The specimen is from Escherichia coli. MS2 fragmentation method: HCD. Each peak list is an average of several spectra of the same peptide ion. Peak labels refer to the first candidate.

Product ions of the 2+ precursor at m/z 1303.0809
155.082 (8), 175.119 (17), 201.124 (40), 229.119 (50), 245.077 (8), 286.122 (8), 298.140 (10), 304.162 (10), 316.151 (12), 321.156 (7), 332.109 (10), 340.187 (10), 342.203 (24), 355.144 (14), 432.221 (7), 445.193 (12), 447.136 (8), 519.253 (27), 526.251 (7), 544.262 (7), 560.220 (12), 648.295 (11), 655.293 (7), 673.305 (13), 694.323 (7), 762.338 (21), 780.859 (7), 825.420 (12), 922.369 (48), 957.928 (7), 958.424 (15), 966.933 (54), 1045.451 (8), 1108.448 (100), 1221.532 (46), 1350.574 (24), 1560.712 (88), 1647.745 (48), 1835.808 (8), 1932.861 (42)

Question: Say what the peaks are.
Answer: internal PG 155.082, y1 175.119, a2 201.124, b2 229.119, internal DE 245.077, internal PGM 286.122, internal LSD-18 298.140, y2 304.162, internal LSD 316.151, internal SDE 332.109, internal PLE 340.187, b3 342.203, y3 432.221, internal LSDE 445.193, y4 519.253, b5-18 526.251, b5 544.262, y5 648.295, b6-18 655.293, b6 673.305, y6 762.338, y12^2 780.859, y7 922.369, y16-18^2 957.928, b9 958.424, y16^2 966.933, b10 1045.451, y8 1108.448, y9 1221.532, y10 1350.574, y12 1560.712, y13 1647.745, y15 1835.808, y16 1932.861

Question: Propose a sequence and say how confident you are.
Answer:
1. DILSDEPGMSPLEIWC[Carbamidomethyl]NESQER - 99%